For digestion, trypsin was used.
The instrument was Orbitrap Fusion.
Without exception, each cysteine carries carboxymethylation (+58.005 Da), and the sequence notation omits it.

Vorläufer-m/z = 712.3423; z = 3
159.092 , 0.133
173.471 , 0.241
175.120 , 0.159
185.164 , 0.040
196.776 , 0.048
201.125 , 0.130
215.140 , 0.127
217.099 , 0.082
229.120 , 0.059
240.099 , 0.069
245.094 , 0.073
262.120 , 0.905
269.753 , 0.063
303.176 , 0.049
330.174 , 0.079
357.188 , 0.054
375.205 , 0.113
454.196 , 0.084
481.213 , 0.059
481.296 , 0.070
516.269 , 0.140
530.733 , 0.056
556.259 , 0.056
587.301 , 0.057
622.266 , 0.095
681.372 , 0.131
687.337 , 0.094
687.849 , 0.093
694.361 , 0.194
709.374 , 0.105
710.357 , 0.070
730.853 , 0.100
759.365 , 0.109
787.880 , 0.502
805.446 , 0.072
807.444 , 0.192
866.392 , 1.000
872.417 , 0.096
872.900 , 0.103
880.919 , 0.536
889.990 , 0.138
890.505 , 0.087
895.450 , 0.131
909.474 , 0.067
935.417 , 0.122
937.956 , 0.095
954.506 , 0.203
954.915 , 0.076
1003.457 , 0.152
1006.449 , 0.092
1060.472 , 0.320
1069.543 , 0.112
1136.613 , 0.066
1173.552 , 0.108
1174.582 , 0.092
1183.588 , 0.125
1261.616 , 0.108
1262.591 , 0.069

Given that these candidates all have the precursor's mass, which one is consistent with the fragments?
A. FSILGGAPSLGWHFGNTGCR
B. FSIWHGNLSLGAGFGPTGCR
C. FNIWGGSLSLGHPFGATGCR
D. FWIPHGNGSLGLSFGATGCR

Answer: C, FNIWGGSLSLGHPFGATGCR. Matching the b and y ions to the spectrum gives 1 for A, 1 for B, 14 for C and 2 for D.

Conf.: almost certain
Peaks accounted for:
175.120 y1
622.266 y6
866.392 y8
1003.457 y9
1060.472 y10
530.733 y10++
1173.552 y11
687.337 y13++
730.853 y14++
759.365 y15++
787.880 y16++
880.919 y17++
262.120 b2
375.205 b3
872.417 y17-NH3++
245.094 b2-NH3
357.188 b3-H2O
201.125 SL internal
159.092 Imm-W